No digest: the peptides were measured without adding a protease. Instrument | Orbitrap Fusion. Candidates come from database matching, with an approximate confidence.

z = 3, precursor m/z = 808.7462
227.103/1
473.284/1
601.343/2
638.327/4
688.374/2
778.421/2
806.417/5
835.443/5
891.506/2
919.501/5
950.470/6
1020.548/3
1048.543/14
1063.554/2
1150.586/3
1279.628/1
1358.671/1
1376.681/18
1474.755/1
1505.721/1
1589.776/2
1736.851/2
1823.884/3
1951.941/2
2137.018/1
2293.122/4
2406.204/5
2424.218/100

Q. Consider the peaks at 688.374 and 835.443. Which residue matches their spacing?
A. Observed difference: 147.069. Matching residue: phenylalanine (F). Residue mass: 147.068.

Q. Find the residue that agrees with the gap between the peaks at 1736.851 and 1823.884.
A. gap=87.033; residue=serine (S); residue mass=87.032

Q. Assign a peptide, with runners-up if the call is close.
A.
- SPRAPEPALEPESLDFSGAGQRL: very high

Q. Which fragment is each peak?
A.
ion	m/z
int PE	227.103
y4+	473.284
y6+	601.343
b6+	638.327
y7+	688.374
a8+	778.421
b8+	806.417
y8+	835.443
a9+	891.506
b9+	919.501
y9+	950.470
a10+	1020.548
b10+	1048.543
y10+	1063.554
y11+	1150.586
y12+	1279.628
y13-H2O+	1358.671
y13+	1376.681
b14+	1474.755
y14+	1505.721
b15+	1589.776
b16+	1736.851
b17+	1823.884
b19+	1951.941
b21+	2137.018
b22+	2293.122
precursor+	2424.218

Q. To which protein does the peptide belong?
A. Neuropeptide W (NPW, Q8N729), residues 117 to 139.

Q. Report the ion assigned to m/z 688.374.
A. m/z 688.374 is due to y7+, that is, the last 7 residues (SGAGQRL), charge 1+.

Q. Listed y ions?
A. y4, y6, y7, y8, y9, y10, y11, y12, y13 and y14.

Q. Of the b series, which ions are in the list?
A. b6, b8, b9, b10, b14, b15, b16, b17, b19, b21 and b22.